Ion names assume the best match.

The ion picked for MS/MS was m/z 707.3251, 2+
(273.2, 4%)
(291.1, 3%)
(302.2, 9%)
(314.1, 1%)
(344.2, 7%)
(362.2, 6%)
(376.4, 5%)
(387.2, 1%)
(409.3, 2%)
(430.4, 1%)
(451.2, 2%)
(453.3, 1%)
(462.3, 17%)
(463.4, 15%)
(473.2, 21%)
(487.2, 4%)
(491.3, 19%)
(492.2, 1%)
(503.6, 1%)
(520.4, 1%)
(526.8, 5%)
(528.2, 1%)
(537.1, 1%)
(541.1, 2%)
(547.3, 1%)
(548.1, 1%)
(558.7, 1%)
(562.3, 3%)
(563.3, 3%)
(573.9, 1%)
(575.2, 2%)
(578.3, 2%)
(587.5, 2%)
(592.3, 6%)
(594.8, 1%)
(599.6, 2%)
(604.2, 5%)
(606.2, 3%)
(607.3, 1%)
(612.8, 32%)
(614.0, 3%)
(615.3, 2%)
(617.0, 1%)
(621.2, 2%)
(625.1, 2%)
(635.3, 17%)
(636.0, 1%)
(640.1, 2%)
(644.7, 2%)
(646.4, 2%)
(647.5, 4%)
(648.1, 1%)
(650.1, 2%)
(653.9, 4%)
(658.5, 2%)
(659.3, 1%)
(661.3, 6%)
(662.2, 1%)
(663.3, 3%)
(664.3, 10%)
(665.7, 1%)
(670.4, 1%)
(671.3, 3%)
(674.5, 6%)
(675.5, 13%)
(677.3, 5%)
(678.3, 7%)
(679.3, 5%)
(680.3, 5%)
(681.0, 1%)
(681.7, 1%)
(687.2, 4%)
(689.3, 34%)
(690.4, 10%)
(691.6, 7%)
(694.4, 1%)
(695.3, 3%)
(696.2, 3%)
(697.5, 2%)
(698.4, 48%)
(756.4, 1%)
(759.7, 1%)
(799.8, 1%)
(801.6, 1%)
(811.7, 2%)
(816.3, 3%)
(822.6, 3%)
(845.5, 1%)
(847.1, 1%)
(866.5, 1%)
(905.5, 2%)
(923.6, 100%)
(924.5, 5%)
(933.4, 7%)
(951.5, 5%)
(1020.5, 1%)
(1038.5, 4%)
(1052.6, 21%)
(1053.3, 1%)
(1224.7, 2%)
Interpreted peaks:
b2-H2O 273.2
b2 291.1
b3-H2O 344.2
b3 362.2
y1 376.4
y6^2+ 462.3
y2 463.4
b4-H2O 473.2
b4 491.3
b4 isotope 492.2
y7^2+ 526.8
y8^2+ 562.3
y3 592.3
y9^2+ 612.8
p-H2O^2+ 698.4
y6-H2O 905.5
y6 923.6
y6 isotope 924.5
b8-H2O 933.4
b8 951.5
b9 1038.5
y7 1052.6
Peptide matches:
- [+42.0106]-M[+15.9949]TAEPM[+15.9949]SESK[+229.1629] (prob. 0.99)
Elemental formula: C54[13C]4H97N12[15N]O23S2
Calculated mass: 1412.6366 Da
Precursor error: -0.7 ppm
Backbone bonds with an ion: 7 of 9
Protein's organism: Homo sapiens
Precursor neutral mass: 1412.636 Da
Stretches of unproven order: P5-S7

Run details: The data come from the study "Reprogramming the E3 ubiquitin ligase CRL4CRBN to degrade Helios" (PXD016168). The sample was taken from Homo sapiens. Sample details: run type: fraction series; strain: Jurkat; material: cells; health: T-cell acute lymphoblastic leukemia cell line; time: 4 hours; tmt channels: vehicle (DMSO) x3, ALV1 1 µM, ALV2 1 µM; fraction: 14. For digestion, trypsin was used. MS2 spectra: CID, acquired on Orbitrap Fusion Lumos. Fragments were measured at unit resolution, so match them within 0.5 m/z.